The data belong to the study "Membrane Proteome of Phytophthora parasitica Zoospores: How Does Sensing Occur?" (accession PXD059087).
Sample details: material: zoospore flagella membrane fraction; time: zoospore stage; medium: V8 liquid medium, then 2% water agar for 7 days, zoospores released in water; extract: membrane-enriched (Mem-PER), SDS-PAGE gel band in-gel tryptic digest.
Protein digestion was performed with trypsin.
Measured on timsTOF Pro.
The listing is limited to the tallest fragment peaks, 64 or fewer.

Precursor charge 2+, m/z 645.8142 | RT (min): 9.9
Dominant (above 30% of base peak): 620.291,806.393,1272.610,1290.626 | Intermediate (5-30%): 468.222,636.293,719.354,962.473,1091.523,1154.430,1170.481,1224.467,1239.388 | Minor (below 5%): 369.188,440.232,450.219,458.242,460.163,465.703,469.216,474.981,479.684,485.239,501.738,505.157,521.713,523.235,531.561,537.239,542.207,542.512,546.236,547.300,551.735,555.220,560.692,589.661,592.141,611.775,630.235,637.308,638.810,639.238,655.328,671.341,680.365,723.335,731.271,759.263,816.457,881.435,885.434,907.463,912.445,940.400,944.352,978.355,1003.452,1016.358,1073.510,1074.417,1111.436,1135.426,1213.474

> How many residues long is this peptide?
Peptide length = 13 residues.

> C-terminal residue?
Lysine (K).

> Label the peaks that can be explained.
b5	485.239
y5	523.235
y6	620.291
parent-NH3++	637.308
b7	671.341
y7	719.354
y8	806.393
y10	962.473
y11-H2O	1073.510
y11	1091.523
parent	1290.626

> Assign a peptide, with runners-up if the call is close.
  QAEGVSVPSSDSK | 0.99

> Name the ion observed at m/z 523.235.
m/z 523.235 is due to y5, that is, the last 5 residues (SSDSK), charge 1+.